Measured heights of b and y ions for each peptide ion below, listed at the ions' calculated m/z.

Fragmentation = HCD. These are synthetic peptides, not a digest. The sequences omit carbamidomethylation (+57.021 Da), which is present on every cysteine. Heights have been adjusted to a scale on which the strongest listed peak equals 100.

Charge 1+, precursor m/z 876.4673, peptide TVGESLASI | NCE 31
132.102	4	y1
201.123	100	b2
219.134	28	y2
258.145	34	b3
290.171	15	y3
387.187	52	b4
403.255	4	y4
474.219	19	b5
490.287	6	y5
587.304	22	b6
658.341	26	b7
676.351	3	y7
745.373	5	b8

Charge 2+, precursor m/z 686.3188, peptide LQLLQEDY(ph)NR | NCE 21
175.119	6	y1
242.150	100	b2
289.162	5	y2
355.234	79	b3
452.663	4	y6++
468.318	38	b4
509.206	3	y7++
532.192	12	y3
565.748	35	y8++
596.377	18	b5
629.777	18	y9++
647.219	21	y4
725.419	10	b6
776.261	41	y5
840.446	7	b7
904.320	44	y6
1017.404	70	y7
1083.476	1	b8
1130.488	95	y8
1197.519	2	b9

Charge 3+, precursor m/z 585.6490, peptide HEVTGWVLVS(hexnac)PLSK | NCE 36
147.113	16	y1
234.145	44	y2
267.109	100	b2
366.177	28	b3
405.201	8	b7++
444.282	88	y4
461.743	5	b8++
524.246	5	b5
710.326	37	b6
809.394	42	b7
922.478	22	b8
1021.547	9	b9

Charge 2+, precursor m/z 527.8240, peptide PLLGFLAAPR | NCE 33
175.119	2	y1
211.144	68	b2
272.172	5	y2
324.228	11	b3
343.209	7	y3
381.250	5	b4
414.246	17	y4
527.330	21	y5
528.318	14	b5
641.402	2	b6
674.398	15	y6
731.420	74	y7
844.504	100	y8
957.588	23	y9